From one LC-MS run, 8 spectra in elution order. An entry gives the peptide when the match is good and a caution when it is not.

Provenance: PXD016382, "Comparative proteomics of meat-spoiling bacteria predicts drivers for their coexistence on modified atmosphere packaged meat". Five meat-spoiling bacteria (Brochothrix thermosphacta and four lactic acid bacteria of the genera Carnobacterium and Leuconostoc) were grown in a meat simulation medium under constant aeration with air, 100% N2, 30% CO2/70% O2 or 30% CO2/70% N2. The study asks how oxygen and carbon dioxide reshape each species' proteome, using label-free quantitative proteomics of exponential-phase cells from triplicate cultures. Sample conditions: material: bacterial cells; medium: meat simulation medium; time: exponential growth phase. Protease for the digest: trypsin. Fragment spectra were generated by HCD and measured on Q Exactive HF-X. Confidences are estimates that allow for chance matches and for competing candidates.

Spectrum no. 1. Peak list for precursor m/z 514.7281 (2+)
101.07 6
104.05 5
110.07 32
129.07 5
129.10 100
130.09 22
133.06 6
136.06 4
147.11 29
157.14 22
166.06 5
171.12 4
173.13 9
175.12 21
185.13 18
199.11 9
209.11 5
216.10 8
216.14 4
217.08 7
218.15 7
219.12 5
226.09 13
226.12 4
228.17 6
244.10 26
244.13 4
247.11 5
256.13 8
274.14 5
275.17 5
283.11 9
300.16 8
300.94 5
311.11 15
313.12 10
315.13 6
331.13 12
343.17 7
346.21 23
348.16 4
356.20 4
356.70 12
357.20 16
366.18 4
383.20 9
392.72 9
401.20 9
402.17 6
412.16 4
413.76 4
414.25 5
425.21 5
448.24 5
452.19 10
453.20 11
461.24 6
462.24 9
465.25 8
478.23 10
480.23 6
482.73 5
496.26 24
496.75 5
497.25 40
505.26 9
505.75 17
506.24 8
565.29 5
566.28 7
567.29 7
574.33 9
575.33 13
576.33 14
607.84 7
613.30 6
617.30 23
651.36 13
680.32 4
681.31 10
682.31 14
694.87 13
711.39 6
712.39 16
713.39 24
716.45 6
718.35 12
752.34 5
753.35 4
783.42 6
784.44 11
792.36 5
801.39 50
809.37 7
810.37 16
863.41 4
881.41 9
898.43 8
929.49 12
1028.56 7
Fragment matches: 175.12 -> y_1 +R; 617.30 -> y_5; 718.35 -> y_6 +T; 881.41 -> y_7 +Y; 311.11 -> b_2 +M(+15.99)Y; 412.16 -> b_3 +T; 402.17 -> y_3-NH3; 863.41 -> y_7-H2O; 247.11 -> b_2-CH4SO; 348.16 -> b_3-CH4SO; 283.11 -> a_2; 482.73 -> p-CH4SO^2+; 104.05 -> immonium M
Putative IDs:
#1 M(+15.99)YTPTEDR - probable

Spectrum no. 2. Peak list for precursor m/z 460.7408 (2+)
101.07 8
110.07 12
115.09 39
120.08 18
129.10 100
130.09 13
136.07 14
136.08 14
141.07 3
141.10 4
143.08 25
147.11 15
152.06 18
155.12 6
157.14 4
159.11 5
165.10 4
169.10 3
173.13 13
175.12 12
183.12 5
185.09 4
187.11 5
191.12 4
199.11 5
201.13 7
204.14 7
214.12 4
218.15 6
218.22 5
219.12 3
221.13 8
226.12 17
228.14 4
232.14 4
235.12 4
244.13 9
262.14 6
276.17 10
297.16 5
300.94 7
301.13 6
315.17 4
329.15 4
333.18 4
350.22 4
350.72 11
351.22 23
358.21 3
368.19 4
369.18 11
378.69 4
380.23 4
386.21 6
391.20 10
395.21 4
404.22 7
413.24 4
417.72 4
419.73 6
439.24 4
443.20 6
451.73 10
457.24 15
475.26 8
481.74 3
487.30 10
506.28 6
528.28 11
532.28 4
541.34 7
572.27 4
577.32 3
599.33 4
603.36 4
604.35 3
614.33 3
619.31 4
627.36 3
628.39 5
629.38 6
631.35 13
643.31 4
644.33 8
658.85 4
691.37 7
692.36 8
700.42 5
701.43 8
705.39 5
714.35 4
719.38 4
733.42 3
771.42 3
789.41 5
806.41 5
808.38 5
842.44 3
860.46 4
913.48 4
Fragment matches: 175.12 -> y_1 +R; 506.28 -> y_4 +LM(+15.99)A; 577.32 -> y_5 +A; 691.37 -> y_6 +N; 528.28 -> b_5; 627.36 -> y_6-CH4SO; 101.07 -> a_1; 451.73 -> p-H2O^2+
Putative IDs:
#1 QTNALM(+15.99)AR - probable
Protein's organism: Leuconostoc gelidum

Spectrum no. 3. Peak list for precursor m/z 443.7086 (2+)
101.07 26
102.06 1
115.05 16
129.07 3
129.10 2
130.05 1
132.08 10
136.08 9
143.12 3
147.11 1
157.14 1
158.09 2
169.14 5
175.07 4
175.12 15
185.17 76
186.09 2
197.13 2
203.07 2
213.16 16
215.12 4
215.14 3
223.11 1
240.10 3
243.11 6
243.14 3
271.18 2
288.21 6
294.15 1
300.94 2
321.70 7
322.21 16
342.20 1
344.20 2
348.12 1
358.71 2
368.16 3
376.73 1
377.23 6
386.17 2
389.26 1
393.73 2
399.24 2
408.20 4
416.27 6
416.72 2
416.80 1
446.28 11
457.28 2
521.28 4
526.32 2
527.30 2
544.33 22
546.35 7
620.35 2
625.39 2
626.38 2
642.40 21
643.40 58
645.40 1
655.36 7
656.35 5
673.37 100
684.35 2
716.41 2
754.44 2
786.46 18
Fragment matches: 147.11 -> y_1 +K; 294.15 -> y_2 +M(+15.99); 408.20 -> y_3 +N; 521.28 -> y_4 +L; 684.35 -> y_5 +Y; 203.07 -> b_2 +DS; 129.10 -> y_1-H2O; 344.20 -> y_3-CH4SO; 457.28 -> y_4-CH4SO; 620.35 -> y_5-CH4SO; 348.12 -> b_3-H2O; 175.07 -> a_2; 136.08 -> immonium Y
Putative IDs:
#1 DSYLNM(+15.99)K - probable
Probably mixed in: VIEQQIR (2+, m/z 443.27): 175.12 -> y_1; 213.16 -> b_2; 288.21 -> y_2; 342.20 -> b_3; 416.27 -> y_3; 544.33 -> y_4; 673.37 -> y_5; 786.46 -> y_6

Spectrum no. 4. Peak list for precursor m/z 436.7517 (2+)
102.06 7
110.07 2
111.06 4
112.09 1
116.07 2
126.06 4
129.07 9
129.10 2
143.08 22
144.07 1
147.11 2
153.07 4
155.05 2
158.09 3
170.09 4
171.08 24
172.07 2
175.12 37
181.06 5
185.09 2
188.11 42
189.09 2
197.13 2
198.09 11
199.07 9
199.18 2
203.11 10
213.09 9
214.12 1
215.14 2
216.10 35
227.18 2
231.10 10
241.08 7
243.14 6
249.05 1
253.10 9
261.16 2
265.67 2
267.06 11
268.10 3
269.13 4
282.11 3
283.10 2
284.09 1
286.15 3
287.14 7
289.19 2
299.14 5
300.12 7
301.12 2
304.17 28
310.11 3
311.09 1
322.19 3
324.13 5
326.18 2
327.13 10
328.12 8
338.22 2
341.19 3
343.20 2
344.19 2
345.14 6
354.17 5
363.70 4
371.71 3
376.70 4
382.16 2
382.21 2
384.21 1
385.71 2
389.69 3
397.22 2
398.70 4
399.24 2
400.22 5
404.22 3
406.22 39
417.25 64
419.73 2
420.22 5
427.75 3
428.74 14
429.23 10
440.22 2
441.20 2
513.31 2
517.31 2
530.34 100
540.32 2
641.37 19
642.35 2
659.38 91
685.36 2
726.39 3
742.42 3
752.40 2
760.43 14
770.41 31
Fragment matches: 147.11 -> y_1 +K; 289.19 -> y_3 +AA; 404.22 -> y_4 +D; 517.31 -> y_5 +I; 726.39 -> b_7; 129.10 -> y_1-H2O; 427.75 -> p-H2O^2+
Putative IDs:
#1 QNIIDAAK - possible
Probably mixed in: NTELLER (2+, m/z 437.74): 175.12 -> y_1; 216.10 -> b_2; 304.17 -> y_2; 345.14 -> b_3; 417.25 -> y_3; 530.34 -> y_4; 659.38 -> y_5; 760.43 -> y_6

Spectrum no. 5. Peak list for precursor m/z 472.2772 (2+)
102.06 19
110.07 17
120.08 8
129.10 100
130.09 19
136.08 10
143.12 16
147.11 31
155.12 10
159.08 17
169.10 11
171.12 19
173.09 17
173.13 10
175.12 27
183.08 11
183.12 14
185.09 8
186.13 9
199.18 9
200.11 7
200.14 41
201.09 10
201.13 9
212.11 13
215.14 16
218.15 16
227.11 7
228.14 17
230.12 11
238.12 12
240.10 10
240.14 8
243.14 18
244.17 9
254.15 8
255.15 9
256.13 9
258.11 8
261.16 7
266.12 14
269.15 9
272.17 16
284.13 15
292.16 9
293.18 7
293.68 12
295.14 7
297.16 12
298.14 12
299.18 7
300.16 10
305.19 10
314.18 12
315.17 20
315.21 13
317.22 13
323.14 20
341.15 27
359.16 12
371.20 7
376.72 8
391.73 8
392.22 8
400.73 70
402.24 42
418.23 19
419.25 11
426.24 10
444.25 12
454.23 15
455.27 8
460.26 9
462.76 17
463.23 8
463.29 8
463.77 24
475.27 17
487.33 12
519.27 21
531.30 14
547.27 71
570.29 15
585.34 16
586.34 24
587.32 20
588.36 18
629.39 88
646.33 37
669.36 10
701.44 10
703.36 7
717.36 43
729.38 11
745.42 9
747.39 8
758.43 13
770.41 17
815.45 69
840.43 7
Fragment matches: 175.12 -> y_1 +R; 419.25 -> y_3 +FP; 629.39 -> y_5 +PI; 758.43 -> y_6 +E; 815.45 -> y_7 +G; 186.13 -> b_2 +KG; 315.17 -> b_3 +E; 255.15 -> y_2-NH3; 169.10 -> b_2-NH3; 297.16 -> b_3-H2O; 298.14 -> b_3-NH3; 254.15 -> b_5-H2O^2+; 102.06 -> immonium E; 120.08 -> immonium F
Putative IDs:
#1 KGEPIFPR - confident

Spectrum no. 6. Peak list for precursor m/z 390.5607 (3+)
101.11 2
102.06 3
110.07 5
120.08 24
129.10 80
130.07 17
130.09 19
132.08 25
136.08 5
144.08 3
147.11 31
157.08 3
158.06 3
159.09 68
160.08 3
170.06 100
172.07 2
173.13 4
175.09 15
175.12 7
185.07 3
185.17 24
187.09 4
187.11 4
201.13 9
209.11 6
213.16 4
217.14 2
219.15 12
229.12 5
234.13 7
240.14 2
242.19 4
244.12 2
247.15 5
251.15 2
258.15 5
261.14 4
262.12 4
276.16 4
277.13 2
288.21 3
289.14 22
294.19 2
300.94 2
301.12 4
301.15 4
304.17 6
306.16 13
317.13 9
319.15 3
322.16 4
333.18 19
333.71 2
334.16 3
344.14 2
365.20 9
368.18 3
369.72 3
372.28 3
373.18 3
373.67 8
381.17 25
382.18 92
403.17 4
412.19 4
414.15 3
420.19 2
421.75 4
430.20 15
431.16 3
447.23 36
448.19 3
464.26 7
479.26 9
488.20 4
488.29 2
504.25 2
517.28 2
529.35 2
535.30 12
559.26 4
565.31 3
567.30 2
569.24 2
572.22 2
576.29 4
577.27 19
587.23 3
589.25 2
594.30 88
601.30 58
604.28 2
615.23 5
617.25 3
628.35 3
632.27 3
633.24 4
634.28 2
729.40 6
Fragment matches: 175.12 -> y_1 +R; 304.17 -> y_2 +E; 504.25 -> y_4 +AE; 601.30 -> y_5 +P; 301.15 -> y_5^2+; 729.40 -> y_6 +K; 365.20 -> y_6^2+; 421.75 -> y_7^2+ +I; 479.26 -> y_8^2+ +D; 213.16 -> b_2 +VL; 244.12 -> y_4-NH3^2+; 185.17 -> a_2; 101.11 -> immonium K; 102.06 -> immonium E
Putative IDs:
#1 VLDIKPAEER - probable
Protein's organism: Leuconostoc gelidum

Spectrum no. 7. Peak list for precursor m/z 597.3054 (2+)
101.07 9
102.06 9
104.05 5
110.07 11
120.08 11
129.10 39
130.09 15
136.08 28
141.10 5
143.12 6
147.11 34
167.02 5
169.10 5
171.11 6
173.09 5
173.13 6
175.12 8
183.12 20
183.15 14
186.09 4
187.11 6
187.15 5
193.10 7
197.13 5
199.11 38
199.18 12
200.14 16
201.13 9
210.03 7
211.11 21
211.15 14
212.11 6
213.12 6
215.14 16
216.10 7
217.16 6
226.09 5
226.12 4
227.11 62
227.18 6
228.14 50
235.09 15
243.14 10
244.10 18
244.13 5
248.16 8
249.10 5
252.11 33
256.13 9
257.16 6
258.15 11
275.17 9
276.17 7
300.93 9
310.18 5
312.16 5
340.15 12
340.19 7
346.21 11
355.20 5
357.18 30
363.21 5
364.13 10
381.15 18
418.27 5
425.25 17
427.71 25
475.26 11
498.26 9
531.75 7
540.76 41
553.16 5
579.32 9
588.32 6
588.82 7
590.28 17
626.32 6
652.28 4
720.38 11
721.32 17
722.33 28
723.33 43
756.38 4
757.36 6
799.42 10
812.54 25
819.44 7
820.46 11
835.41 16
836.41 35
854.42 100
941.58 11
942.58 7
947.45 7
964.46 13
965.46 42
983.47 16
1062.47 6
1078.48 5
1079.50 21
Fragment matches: 147.11 -> y_1 +K; 310.18 -> y_2 +Y; 498.26 -> y_4 +ST; 626.32 -> y_5 +Q; 757.36 -> y_6 +M; 854.42 -> y_7 +P; 427.71 -> y_7^2+; 983.47 -> y_8 +E; 540.76 -> y_9^2+ +P; 211.15 -> b_2 +IP; 340.19 -> b_3 +E; 129.10 -> y_1-H2O; 130.09 -> y_1-NH3; 836.41 -> y_7-H2O; 965.46 -> y_8-H2O; 531.75 -> y_9-H2O^2+; 183.15 -> a_2; 101.07 -> immonium Q; 102.06 -> immonium E; 104.05 -> immonium M; 136.08 -> immonium Y
Putative IDs:
#1 IPEPMQSTYK - confident
Probably mixed in: LNELMDEAQK (2+, m/z 595.80): 228.14 -> b_2; 275.17 -> y_2; 346.21 -> y_3; 357.18 -> b_3; 475.26 -> y_4; 590.28 -> y_5; 721.32 -> y_6

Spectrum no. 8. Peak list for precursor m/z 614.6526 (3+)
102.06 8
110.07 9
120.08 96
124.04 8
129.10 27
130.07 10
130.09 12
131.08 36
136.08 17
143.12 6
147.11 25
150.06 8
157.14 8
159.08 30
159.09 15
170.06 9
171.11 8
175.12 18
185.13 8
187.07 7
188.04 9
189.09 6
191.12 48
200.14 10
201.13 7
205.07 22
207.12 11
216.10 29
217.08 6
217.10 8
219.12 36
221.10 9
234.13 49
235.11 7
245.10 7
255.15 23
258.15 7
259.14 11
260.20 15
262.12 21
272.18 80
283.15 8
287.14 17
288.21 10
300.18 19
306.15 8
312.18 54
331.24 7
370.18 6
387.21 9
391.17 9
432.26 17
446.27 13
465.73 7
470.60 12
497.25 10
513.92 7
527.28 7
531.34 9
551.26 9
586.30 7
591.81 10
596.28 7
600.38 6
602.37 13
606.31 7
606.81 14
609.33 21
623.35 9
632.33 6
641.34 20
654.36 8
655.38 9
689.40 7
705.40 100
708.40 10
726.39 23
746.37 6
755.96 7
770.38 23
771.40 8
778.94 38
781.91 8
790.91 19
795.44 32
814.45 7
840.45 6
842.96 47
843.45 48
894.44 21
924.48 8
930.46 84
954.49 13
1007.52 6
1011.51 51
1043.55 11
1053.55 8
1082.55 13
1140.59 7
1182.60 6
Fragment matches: 175.12 -> y_1 +R; 312.18 -> y_2 +H; 840.45 -> y_7; 954.49 -> y_8 +N; 1053.55 -> y_9 +V; 527.28 -> y_9^2+; 1182.60 -> y_10 +E; 591.81 -> y_10^2+; 641.34 -> y_11^2+ +V; 726.39 -> y_13^2+ +GI; 790.91 -> y_14^2+ +E; 262.12 -> b_2 +NF; 391.17 -> b_3 +E; 632.33 -> y_11-H2O^2+; 781.91 -> y_14-H2O^2+; 245.10 -> b_2-NH3; 234.13 -> a_2; 102.06 -> immonium E; 110.07 -> immonium H; 120.08 -> immonium F
Putative IDs:
#1 NFEGIVEVNGDKLDHR - confident